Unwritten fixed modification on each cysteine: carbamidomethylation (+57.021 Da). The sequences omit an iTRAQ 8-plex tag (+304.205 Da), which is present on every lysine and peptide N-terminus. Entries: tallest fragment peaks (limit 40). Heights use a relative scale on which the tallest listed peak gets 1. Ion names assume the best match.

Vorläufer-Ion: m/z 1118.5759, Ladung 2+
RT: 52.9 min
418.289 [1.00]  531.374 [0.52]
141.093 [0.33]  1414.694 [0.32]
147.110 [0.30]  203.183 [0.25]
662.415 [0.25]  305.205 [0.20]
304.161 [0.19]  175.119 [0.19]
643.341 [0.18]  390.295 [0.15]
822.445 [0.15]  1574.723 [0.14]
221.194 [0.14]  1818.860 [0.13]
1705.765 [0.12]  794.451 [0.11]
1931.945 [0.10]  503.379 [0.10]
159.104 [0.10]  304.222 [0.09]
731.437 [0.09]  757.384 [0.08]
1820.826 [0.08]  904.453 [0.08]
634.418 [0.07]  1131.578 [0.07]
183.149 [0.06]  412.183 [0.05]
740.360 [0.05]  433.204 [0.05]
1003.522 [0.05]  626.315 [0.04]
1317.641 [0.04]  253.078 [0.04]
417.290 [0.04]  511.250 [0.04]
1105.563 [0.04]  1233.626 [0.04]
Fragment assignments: y1 +R (175.119) | y2 +E (304.161) | y3 +E (433.204) | y5 +PI (643.341) | y6 +N (757.384) | y7 +F (904.453) | y8 +V (1003.522) | y9 +Q (1131.578) | y11 +GE (1317.641) | y12 +P (1414.694) | y13 +C (1574.723) | y14 +M (1705.765) | y15 +L (1818.860) | b3 +LLM (662.415) | b4 +C (822.445) | b7 +PGE (1105.563) | b8 +Q (1233.626) | y5-NH3 (626.315) | y6-NH3 (740.360) | a4 (794.451) | int(PGEQ) (412.183) | int(PGEQV) (511.250)
Likeliest peptide: LLMCPGEQVFNPIEER (confidence 99%)
Mods: only the fixed ones | Monoisotopic mass: 2235.1335 Da | Precursor mass error: +1.7 ppm | Share of listed intensity explained: 40% | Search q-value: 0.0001 | Source protein: Chitin-binding type-2 domain-containing protein (C7M84_001324, A0A3R7MLF6) | Residues: 213-228 | Taxon: Penaeus vannamei | Precursor neutral mass: 2235.137 Da | Cleavage: one end was not made by the enzyme | Order not fixed by the main ion series: G6-E7, P12-I13

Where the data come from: The sample under study is from Penaeus vannamei. The sample: material: hepatopancreas; treatment: white spot syndrome virus infection; time: 12 h post infection. The protein sample was treated with trypsin for digestion. Instrument used: Q Exactive HF.